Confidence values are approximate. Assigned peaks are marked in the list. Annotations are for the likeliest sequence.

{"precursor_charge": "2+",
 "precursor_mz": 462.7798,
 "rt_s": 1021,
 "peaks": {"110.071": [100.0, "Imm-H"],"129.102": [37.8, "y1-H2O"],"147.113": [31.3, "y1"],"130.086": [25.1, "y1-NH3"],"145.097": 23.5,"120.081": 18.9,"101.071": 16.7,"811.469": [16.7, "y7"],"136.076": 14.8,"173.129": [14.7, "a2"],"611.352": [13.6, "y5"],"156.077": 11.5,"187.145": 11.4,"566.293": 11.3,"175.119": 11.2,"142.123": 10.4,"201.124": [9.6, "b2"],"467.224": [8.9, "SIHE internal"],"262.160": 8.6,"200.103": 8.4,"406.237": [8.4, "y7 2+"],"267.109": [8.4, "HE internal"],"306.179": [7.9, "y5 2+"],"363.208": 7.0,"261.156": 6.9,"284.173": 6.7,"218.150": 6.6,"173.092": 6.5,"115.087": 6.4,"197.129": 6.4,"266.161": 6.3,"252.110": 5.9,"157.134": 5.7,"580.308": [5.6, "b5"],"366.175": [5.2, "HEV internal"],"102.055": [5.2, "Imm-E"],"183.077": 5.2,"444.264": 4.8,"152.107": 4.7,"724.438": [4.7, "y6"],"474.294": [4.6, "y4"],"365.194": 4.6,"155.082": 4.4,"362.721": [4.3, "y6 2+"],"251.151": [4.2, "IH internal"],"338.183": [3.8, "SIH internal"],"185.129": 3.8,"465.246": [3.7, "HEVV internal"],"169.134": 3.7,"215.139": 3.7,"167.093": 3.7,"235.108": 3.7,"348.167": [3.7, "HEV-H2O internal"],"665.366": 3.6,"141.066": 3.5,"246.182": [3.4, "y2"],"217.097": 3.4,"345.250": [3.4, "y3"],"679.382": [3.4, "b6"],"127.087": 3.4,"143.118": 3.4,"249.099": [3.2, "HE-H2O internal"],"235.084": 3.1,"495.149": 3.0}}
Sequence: ISIHEVVK - high, 98%
Formula: C42H73N11O12
Share of listed intensity explained: 55%
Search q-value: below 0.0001
Measured neutral mass: 923.545 Da

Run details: The protein sample was treated with trypsin for digestion. Fragmented by HCD.